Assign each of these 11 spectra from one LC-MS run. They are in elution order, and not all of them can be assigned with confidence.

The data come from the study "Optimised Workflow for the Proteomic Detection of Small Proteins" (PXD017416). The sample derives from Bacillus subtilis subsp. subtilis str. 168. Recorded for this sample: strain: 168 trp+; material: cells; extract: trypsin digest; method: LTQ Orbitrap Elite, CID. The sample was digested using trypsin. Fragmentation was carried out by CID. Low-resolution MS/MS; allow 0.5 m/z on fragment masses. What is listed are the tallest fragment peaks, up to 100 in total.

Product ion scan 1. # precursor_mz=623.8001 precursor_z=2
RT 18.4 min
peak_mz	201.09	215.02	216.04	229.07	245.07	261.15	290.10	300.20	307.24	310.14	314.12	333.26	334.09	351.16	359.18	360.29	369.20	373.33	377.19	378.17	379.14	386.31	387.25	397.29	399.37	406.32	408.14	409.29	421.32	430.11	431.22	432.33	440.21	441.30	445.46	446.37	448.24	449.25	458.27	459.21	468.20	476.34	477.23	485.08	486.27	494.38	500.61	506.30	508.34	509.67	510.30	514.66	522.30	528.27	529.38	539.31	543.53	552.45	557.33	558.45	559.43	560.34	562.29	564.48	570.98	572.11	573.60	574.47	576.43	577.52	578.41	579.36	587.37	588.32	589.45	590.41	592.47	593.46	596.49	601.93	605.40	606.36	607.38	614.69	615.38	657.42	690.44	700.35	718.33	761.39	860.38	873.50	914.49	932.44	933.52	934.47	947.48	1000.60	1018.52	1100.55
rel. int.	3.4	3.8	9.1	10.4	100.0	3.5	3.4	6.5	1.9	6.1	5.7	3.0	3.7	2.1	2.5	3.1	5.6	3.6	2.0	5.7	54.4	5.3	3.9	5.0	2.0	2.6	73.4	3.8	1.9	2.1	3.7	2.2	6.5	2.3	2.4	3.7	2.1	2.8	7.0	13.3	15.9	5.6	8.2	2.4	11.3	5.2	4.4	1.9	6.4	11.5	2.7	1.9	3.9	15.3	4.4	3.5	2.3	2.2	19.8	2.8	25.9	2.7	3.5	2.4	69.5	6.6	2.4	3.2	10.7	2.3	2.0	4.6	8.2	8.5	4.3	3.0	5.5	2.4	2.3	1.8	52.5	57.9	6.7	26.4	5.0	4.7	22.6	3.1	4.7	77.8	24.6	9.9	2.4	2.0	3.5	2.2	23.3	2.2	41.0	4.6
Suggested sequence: VEASVANNEADK (firm, 99%)
Monoisotopic mass: 1245.5837 Da
Backbone bonds with an ion: 8 of 11
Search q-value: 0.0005
From protein: Small ribosomal subunit protein bS20 (rpsT, P21477)
Taxon: Bacillus subtilis
Neutral mass: 1245.586 Da
Assignments: y3 +ADK 333.26 | y5 +NE 576.43 | y6 +N 690.44 | y7 +A 761.39 | y8 +V 860.38 | y9 +S 947.48 | y10 +A 1018.52 | y10^2 509.67 | b2 +VE 229.07 | b3 +A 300.20 | b4 +S 387.25 | b5 +V 486.27 | b6 +A 557.33 | b9 +NNE 914.49 | b11 +AD 1100.55 | y10-18 1000.60 | b4-18 369.20 | b5-18 468.20 | b6-18 539.31 | a2 201.09 | a4 359.18 | a5 458.27 | precursor-18^2 614.69 | b6+i 558.45 | y5+i 577.52

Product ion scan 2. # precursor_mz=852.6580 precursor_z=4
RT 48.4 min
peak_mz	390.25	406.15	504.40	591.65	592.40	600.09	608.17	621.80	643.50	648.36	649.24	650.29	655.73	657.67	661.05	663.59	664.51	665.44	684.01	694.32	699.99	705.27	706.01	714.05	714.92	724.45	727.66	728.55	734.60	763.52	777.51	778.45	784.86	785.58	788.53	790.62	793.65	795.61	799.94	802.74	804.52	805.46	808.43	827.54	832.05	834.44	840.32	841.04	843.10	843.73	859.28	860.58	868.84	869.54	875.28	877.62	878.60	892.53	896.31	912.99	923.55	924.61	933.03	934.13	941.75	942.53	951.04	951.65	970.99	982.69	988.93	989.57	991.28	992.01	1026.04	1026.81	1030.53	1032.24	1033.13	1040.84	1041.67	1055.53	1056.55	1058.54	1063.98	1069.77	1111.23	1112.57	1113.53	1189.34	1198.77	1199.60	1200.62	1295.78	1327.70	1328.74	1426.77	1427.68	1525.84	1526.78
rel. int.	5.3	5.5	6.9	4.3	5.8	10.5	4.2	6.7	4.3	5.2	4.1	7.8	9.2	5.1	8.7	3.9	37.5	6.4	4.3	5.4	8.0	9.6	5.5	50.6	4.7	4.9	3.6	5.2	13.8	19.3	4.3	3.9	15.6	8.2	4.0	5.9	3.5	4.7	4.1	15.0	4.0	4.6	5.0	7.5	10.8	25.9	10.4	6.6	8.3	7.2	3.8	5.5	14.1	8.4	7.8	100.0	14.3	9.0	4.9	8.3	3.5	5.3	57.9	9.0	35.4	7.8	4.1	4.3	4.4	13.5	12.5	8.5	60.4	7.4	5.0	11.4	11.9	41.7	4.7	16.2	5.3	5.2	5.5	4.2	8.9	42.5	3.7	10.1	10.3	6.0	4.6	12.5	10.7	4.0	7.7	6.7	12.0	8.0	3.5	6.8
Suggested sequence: AEIENNLEREEVVQGQTTAHQPQEGDDNKK at M+1 (speculative, 30%); AEIEN(+0.98)NLEREEVVQGQTTAHQPQEGDDNKK (speculative, 25%); AEIENN(+0.98)LEREEVVQGQTTAHQPQEGDDNKK (speculative, 25%); another sequence or form (speculative, 20%)
From protein: Protein translocase subunit SecA (secA, P28366)
Taxon: Bacillus subtilis
Neutral mass: 3406.603 Da (M+1 peak)
Assignments under the best match: y4 504.40 | y7 +EGD 805.46 | y9 +PQ 1030.53 | y11 +HQ 1295.78 | y13^2 +TA 734.60 | y14^2 +T 784.86 | y16^2 +GQ 877.62 | y17^2 +Q 941.75 | y18^2 +V 991.28 | y19^2 +V 1040.84 | y24^3 912.99 | y26^3 +NN 988.93 | y27^3 +E 1032.24 | b10 1198.77 | b10^2 600.09 | b11 +E 1327.70 | b11^2 664.51 | b12 +V 1426.77 | b12^2 714.05 | b13 +V 1525.84 | b13^2 763.52 | b19^2 1056.55 | b21^2 +HQ 1189.34 | y28^3 or b9 1069.77 | b11+i 1328.74 | b12+i 1427.68

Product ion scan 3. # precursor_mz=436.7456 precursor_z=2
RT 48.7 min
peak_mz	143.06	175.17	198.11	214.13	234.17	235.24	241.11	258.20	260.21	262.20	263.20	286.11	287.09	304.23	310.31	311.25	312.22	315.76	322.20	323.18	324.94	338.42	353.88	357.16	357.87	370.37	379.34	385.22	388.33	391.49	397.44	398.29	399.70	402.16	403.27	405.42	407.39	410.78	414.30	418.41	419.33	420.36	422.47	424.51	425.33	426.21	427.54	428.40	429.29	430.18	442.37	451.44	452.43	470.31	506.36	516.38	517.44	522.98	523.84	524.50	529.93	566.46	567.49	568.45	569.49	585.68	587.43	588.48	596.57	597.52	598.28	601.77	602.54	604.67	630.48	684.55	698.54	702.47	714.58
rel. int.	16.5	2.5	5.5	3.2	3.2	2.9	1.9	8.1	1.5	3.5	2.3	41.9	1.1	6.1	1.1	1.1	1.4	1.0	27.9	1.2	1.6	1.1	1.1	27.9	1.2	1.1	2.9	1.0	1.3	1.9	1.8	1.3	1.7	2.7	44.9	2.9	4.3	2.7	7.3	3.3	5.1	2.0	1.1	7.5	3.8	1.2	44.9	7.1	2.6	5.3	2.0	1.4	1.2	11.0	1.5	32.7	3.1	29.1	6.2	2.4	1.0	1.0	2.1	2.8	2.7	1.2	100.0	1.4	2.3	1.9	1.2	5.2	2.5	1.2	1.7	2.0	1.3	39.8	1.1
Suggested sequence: (+57.02)-IDAIVER (good, 85%); another sequence or form (speculative, 15%)
Monoisotopic mass: 871.4763 Da
Backbone bonds with an ion: 6 of 6
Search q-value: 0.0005
From protein: Malate dehydrogenase (mdh, P49814)
Taxon: Bacillus subtilis
Neutral mass: 871.477 Da
Assignments: y1 +R 175.17 | y2 +E 304.23 | y3 +V 403.27 | y4 +I 516.38 | y5 +A 587.43 | y6 +D 702.47 | b2 +(+57.02)-ID 286.11 | b3 +A 357.16 | b4 +I 470.31 | a1 143.06 | a2 258.20 | a4 442.37 | precursor-18^2 427.54 | y4+i 517.44 | y5+i 588.48

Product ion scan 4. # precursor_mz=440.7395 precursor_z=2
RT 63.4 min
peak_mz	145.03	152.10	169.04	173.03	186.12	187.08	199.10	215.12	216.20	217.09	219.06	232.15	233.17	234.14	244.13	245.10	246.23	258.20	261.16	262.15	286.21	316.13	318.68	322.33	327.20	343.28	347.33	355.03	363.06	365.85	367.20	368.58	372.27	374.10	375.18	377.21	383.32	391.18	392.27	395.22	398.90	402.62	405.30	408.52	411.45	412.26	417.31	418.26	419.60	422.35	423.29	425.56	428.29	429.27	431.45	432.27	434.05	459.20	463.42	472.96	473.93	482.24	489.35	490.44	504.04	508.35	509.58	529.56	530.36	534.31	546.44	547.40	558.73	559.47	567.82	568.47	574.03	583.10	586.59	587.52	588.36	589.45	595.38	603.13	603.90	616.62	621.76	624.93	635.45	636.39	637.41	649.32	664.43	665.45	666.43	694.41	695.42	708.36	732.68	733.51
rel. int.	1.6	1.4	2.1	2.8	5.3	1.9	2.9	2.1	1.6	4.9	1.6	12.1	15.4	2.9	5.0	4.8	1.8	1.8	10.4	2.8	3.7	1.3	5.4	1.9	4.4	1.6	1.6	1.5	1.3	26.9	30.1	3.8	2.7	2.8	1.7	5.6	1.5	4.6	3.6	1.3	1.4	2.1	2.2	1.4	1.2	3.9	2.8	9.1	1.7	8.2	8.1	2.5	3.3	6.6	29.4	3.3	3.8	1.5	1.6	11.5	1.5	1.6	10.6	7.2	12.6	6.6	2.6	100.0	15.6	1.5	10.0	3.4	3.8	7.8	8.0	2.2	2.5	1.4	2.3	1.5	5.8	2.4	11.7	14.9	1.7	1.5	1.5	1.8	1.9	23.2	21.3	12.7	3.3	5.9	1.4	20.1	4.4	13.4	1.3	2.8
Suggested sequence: SGVFIMAR (tentative, 55%); another sequence or form (tentative, 45%)
Neutral mass: 879.464 Da
Assignments: y3 +MAR 377.21 | b3 +SGV 244.13 | b4 +F 391.18

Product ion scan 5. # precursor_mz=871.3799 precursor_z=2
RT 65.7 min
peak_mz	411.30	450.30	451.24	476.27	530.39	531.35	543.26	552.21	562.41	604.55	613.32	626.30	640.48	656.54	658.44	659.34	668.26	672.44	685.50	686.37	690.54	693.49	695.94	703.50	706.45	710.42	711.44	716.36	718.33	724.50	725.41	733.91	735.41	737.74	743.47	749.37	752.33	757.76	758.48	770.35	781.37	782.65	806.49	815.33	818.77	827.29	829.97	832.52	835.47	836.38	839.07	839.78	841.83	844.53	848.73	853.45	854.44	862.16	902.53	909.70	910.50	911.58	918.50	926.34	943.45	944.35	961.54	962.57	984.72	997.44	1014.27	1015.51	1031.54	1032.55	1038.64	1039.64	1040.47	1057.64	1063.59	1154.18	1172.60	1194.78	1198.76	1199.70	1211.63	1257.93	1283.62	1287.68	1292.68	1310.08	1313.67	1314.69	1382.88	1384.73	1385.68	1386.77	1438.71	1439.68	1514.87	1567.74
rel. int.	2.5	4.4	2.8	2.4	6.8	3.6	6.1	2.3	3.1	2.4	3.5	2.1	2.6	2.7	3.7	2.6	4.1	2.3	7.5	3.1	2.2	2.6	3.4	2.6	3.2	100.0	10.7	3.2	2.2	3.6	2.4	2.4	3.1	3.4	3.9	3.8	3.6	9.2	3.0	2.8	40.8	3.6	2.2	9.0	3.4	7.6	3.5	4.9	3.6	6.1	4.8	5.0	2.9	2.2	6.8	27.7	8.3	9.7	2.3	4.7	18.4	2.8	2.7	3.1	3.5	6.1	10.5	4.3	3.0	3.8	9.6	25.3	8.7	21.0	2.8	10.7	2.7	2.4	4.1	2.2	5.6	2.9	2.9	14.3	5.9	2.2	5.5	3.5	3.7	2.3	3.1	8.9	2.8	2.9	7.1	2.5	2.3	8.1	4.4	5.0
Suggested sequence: LNEADC(+57.02)EQ(+0.98)APYFQR (firm, 99%)
Monoisotopic mass: 1740.7413 Da
Backbone bonds with an ion: 12 of 13
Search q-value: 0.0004
From protein: Sporulation-control protein spo0M (spo0M, P71088)
Taxon: Bacillus subtilis
Neutral mass: 1740.745 Da
Assignments: y3 +FQR 450.30 | y4 +Y 613.32 | y5 +P 710.42 | y6 +A 781.37 | y7 +Q(+0.98) 910.50 | y8 +E 1039.64 | y9 +C(+57.02) 1199.70 | y10 +D 1314.69 | y11 +A 1385.68 | y12 +E 1514.87 | y12^2 757.76 | b5 543.26 | b6 +C(+57.02) 703.50 | b7 +E 832.52 | b8 +Q(+0.98) 961.54 | b9 +A 1032.55 | b11 +PY 1292.68 | b12 +F 1439.68 | b13 +Q 1567.74 | b4-17 411.30 | b6-18 685.50 | b8-18 943.45 | b8-17 944.35 | b9-17 1015.51 | b7-17 or y13^2 815.33 | y5+i 711.44 | y7+i 911.58 | b8+i 962.57 | y8+i 1040.47 | y11+i 1386.77

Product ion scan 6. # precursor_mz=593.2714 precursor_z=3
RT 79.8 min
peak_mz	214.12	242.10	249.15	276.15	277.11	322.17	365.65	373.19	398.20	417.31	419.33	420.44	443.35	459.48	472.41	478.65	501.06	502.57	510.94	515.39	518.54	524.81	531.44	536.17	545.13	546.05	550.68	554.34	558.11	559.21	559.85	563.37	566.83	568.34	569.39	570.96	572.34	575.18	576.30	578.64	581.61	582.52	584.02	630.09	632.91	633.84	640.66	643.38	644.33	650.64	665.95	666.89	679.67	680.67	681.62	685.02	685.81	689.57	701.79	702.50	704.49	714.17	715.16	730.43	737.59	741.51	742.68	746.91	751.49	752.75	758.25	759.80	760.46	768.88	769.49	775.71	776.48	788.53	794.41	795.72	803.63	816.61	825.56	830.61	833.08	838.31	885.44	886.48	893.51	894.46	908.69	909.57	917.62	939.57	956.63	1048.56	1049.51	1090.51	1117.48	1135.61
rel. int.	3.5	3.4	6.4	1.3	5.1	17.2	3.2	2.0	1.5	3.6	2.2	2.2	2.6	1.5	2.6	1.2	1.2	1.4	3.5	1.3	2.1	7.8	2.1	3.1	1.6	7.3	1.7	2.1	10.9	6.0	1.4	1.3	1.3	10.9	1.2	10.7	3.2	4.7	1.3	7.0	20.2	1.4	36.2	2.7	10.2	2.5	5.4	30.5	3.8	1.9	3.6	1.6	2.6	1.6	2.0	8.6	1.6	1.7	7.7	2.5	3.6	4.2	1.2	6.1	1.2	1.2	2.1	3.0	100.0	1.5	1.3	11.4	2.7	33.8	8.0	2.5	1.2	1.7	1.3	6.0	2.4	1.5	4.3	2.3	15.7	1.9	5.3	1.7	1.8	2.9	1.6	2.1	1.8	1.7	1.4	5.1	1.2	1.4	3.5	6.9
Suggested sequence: (+57.02)-AIEDHFDYSPELER (good, 85%); another sequence or form (speculative, 15%)
Monoisotopic mass: 1776.7955 Da
Backbone bonds with an ion: 7 of 13
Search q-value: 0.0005
From protein: UTP--glucose-1-phosphate uridylyltransferase (gtaB, Q05852)
Taxon: Bacillus subtilis
Neutral mass: 1776.792 Da
Assignments: y3 +LER 417.31 | y5 +PE 643.38 | y5^2 322.17 | y6 +S 730.43 | y11^2 704.49 | y12^2 +E 768.88 | y13^2 +I 825.56 | b2 +(+57.02)-AI 242.10 | b7 885.44 | b7^2 443.35 | b8 +Y 1048.56 | b8^2 524.81 | b9 +S 1135.61 | b9^2 568.34 | y12-18^2 759.80 | b9-18 1117.48 | a2 214.12 | y5+i 644.33 | b7+i 886.48 | b8+i 1049.51

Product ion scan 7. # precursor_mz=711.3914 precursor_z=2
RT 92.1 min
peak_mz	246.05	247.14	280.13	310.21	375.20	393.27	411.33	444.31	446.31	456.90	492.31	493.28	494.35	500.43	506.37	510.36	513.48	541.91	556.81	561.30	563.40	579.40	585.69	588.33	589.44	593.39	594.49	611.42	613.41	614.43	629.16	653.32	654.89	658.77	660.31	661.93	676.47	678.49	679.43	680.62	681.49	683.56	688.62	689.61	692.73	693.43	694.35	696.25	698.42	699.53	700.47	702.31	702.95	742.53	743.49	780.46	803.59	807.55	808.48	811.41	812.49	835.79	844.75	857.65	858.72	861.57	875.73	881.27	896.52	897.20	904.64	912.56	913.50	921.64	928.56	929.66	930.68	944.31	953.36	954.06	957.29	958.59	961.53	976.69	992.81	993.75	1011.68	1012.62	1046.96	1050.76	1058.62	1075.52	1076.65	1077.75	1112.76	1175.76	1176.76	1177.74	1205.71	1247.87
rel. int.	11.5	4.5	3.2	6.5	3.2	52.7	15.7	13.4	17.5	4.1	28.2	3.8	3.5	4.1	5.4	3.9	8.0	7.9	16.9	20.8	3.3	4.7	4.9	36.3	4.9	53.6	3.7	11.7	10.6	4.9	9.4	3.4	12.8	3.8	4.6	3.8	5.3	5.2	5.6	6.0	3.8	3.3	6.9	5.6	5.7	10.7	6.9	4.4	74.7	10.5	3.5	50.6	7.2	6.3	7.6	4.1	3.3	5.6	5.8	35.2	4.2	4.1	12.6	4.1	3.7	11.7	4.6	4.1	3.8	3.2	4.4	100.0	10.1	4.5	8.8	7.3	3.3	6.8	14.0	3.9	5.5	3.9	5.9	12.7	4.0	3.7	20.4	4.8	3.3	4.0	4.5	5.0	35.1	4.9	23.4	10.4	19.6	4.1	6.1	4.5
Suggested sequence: (+26.02)-IGITVTIHDAEAR (tentative, 60%); another sequence or form (tentative, 40%)
Neutral mass: 1420.768 Da
Assignments: y3 +EAR 375.20 | y4 +A 446.31 | y5 +D 561.30 | y6 +H 698.42 | y7 +I 811.41 | y8 +T 912.56 | y9 +V 1011.68 | y10 +T 1112.76 | y10^2 556.81 | y11^2 +I 613.41 | b3 +(+26.02)-IGI 310.21 | b4 +T 411.33 | b5 +V 510.36 | b6 +T 611.42 | b8 +IH 861.57 | b9 +D 976.69 | b11 +AE 1176.76 | b12 +A 1247.87 | b4-18 393.27 | b5-18 492.31 | b6-18 593.39 | b9-18 958.59 | precursor-18^2 702.31 | b5-18+i 493.28 | b6-18+i 594.49 | y6+i 699.53 | y7+i 812.49 | y8+i 913.50 | y9+i 1012.62 | b11+i 1177.74

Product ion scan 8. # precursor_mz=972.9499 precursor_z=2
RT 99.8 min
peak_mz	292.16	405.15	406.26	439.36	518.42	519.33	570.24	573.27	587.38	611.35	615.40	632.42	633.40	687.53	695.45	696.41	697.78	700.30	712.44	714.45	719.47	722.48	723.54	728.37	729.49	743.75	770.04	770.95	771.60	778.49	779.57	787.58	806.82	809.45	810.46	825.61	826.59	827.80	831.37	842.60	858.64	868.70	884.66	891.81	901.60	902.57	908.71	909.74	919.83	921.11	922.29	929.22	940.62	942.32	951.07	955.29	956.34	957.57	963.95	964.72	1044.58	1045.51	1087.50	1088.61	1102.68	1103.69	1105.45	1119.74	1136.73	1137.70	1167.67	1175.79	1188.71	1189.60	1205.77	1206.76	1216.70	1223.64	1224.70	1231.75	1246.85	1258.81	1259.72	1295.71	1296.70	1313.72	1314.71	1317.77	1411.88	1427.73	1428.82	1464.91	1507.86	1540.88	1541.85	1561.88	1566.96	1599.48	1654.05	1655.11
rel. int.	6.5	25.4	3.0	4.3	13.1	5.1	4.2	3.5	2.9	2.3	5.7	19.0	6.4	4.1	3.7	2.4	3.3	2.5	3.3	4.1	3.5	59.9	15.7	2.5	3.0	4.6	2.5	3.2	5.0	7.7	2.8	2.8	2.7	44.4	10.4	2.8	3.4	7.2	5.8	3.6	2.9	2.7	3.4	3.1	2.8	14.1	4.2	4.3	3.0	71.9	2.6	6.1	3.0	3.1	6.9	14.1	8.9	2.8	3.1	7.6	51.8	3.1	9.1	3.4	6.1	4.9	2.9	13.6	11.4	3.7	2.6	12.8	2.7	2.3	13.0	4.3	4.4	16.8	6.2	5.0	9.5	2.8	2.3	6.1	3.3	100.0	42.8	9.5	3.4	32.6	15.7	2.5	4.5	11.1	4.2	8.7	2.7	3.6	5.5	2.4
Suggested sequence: (+57.02)-AYLLNPEDYSPGETYR (good, 85%); another sequence or form (speculative, 15%)
Monoisotopic mass: 1943.8901 Da
Backbone bonds with an ion: 9 of 15
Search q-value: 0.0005
From protein: Uncharacterized protein YfhH (yfhH, O31576)
Taxon: Bacillus subtilis
Neutral mass: 1943.885 Da
Assignments: y3 +TYR 439.36 | y6 +PGE 722.48 | y7 +S 809.45 | y9 +DY 1087.50 | y10 +E 1216.70 | y11 +P 1313.72 | y12 +N 1427.73 | y12^2 714.45 | y13 +L 1540.88 | y13^2 770.95 | b2 +(+57.02)-AY 292.16 | b3 +L 405.15 | b4 +L 518.42 | b5 +N 632.42 | b6 +P 729.49 | b7 +E 858.64 | b9 +DY 1136.73 | b10 +S 1223.64 | y11-18 1295.71 | b5-17 615.40 | b6-17 712.44 | b9-17 1119.74 | b10-18 1205.77 | b3+i 406.26 | b4+i 519.33 | b5+i 633.40 | y6+i 723.54 | y7+i 810.46 | y9+i 1088.61 | b9+i 1137.70 | b10+i 1224.70 | y11+i 1314.71 | y12+i 1428.82 | y13+i 1541.85

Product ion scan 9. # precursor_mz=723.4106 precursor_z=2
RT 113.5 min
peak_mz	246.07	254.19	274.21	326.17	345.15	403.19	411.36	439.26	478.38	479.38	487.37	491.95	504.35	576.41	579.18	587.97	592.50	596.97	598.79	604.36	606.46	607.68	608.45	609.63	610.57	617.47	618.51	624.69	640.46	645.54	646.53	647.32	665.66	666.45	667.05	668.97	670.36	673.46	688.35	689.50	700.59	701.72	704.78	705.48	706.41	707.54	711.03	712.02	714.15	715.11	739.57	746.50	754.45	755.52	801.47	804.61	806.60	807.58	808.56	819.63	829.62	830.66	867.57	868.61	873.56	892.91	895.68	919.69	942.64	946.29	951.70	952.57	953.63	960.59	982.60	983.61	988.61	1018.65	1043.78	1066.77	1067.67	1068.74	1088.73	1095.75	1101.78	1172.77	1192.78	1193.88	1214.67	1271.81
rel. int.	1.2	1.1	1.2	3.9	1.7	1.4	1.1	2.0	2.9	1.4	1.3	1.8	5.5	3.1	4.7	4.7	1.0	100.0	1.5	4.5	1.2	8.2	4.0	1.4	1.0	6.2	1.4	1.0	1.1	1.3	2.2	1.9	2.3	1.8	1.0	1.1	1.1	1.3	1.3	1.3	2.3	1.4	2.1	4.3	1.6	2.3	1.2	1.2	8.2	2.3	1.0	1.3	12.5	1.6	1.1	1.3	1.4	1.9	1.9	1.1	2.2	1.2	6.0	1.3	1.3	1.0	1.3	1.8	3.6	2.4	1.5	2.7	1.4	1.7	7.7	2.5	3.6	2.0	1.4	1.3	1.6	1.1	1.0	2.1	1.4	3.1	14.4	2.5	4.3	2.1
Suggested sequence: (+26.02)-AGVPIDIHLTLDR (fair, 70%); another sequence or form (speculative, 30%)
Neutral mass: 1444.807 Da
Assignments: y4 504.35 | y5 +L 617.47 | y6 +H 754.45 | y7 +I 867.57 | y8 +D 982.60 | y9 +I 1095.75 | y10 +P 1192.78 | y10^2 596.97 | y11^2 +V 646.53 | b8 829.62 | b9 +L 942.64 | b12 +TLD 1271.81 | precursor-18^2 714.15 | y5+i 618.51 | y6+i 755.52 | b8+i 830.66 | y7+i 868.61 | y8+i 983.61 | y10+i 1193.88

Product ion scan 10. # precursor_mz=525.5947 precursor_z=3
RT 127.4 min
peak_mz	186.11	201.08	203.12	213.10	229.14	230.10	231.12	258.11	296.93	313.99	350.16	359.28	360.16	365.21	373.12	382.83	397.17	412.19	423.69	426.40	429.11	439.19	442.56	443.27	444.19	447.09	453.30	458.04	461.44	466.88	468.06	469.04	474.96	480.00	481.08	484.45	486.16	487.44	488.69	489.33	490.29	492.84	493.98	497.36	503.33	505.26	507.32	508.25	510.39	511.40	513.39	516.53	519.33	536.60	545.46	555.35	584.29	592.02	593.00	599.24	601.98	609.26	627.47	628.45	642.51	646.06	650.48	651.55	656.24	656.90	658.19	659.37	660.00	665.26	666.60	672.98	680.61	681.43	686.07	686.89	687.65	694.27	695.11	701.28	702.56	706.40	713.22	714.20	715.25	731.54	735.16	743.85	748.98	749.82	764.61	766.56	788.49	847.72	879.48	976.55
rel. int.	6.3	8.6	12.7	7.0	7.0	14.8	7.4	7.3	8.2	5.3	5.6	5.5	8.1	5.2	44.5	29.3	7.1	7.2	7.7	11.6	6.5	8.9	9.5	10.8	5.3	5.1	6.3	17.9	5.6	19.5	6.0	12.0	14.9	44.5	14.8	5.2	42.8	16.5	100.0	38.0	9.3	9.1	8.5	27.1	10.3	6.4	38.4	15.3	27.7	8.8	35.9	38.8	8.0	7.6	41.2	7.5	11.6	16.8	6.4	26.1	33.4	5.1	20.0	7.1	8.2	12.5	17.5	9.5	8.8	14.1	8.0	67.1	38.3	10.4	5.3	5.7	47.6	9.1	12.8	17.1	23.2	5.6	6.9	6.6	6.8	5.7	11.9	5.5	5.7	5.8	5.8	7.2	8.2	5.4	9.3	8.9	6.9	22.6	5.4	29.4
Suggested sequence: (+26.02)-C(+57.02)ADLLPDHFSFVK (good, 90%)
Monoisotopic mass: 1573.7599 Da
Backbone bonds with an ion: 9 of 12
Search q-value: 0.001
From protein: Chaperone protein HtpG (htpG, P46208)
Taxon: Bacillus subtilis
Neutral mass: 1573.762 Da
Assignments: y5 627.47 | y6^2 +H 382.83 | y7 +D 879.48 | y8 +P 976.55 | y8^2 488.69 | y9^2 +L 545.46 | y10^2 +L 601.98 | y11^2 +D 659.37 | b2 +(+26.02)-C(+57.02)A 258.11 | b3 +D 373.12 | b4 +L 486.16 | b5 +L 599.24 | b8^2 +PDH 474.96 | b10^2 +FS 592.02 | b11^2 +F 665.26 | y2-17 229.14 | a2 230.10 | y4 or y8-18^2 480.00 | y5+i 628.45

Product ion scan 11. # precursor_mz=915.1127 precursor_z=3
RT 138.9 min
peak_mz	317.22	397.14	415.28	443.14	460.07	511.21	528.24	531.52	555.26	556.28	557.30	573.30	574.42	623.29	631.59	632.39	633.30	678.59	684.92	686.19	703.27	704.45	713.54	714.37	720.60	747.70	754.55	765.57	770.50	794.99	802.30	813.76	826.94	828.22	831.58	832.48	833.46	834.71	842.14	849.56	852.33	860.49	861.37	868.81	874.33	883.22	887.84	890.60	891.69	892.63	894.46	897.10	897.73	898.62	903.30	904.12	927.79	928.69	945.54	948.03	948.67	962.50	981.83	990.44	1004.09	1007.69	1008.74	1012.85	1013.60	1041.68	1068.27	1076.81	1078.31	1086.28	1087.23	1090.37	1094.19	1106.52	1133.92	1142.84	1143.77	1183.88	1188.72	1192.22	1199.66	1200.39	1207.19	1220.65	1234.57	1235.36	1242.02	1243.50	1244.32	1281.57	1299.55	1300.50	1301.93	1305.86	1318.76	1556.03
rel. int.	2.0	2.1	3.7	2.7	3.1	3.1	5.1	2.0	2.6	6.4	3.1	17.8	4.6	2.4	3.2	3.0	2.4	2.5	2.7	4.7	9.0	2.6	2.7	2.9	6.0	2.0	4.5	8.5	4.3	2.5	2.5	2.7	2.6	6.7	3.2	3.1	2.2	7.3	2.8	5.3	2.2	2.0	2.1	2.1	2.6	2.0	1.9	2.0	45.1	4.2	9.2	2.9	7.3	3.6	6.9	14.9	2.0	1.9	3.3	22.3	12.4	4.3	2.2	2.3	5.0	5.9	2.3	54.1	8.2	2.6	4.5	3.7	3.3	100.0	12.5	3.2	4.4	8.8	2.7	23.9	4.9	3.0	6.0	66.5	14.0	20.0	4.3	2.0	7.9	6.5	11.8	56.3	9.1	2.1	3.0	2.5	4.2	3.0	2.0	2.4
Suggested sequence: (+57.02)-SNSNLFEINC(+57.02)NEEKLESFVTALK (fair, 75%); another sequence or form (speculative, 25%)
Neutral mass: 2742.316 Da
Assignments: y5 531.52 | y6 +F 678.59 | y7 +S 765.57 | y8 +E 894.46 | y9 +L 1007.69 | y13^2 754.55 | y15^2 +NC(+57.02) 891.69 | y16^2 +I 948.03 | y17^2 +E 1012.85 | y18^2 +F 1086.28 | y19^2 +L 1142.84 | y20^2 +N 1199.66 | y21^2 +S 1243.50 | b4 460.07 | b5 +L 573.30 | b8 +FEI 962.50 | b20^2 1207.19 | b4-17 443.14 | b5-18 555.26 | b5-17 556.28 | b6-17 703.27 | b5-17+i 557.30 | b5+i 574.42 | b6-17+i 704.45 | y9+i 1008.74